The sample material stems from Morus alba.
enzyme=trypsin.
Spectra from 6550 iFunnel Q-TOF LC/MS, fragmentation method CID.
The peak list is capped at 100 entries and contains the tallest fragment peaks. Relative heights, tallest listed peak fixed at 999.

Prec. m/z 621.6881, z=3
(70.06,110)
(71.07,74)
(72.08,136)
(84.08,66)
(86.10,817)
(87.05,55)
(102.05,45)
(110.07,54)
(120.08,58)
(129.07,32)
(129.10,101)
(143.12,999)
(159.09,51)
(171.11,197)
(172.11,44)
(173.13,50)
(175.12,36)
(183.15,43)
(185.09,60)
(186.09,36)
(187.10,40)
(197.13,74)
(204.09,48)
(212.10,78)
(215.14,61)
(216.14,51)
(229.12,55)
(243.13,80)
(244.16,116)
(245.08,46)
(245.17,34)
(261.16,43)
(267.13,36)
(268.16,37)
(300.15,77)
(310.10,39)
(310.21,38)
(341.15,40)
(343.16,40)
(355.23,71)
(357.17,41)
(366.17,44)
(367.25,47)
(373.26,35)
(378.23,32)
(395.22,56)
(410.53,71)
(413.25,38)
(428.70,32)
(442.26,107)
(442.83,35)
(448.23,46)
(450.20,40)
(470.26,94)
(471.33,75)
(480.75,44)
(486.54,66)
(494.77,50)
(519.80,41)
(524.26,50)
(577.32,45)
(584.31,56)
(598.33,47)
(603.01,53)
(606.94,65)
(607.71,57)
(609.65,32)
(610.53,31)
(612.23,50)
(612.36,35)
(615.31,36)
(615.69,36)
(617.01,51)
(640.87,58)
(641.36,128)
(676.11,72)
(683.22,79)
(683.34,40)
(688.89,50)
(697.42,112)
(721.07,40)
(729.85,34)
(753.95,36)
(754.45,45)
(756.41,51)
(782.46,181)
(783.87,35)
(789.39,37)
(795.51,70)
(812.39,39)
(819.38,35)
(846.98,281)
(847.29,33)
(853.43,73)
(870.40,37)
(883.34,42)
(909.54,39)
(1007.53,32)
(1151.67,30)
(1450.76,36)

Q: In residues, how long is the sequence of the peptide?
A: Peptide length = 17 residues.

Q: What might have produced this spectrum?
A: GIEGIIEIENPNLVKPK [0.90]

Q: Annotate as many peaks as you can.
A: 70.06 = imm. P, 72.08 = imm. V, 84.08 = imm. K-NH3, 86.10 = imm. L/I, 129.10 = y1-H2O, 143.12 = a2, 171.11 = b2, 215.14 = IE-CO internal, 243.13 = IE internal, 244.16 = y2, 300.15 = b3, 341.15 = ENP internal, 355.23 = y3-NH3, 357.17 = b4, 442.26 = a5, 470.26 = b5, 471.33 = y4, 519.80 = y9^2+, 615.69 = precursor-H2O^3+, 640.87 = y11^2+, 688.89 = y12-NH3^2+, 697.42 = y12^2+, 753.95 = y13^2+, 754.45 = y13^2+ 13C, 782.46 = y14^2+, 795.51 = y7, 846.98 = y15^2+, 909.54 = y8, 1151.67 = y10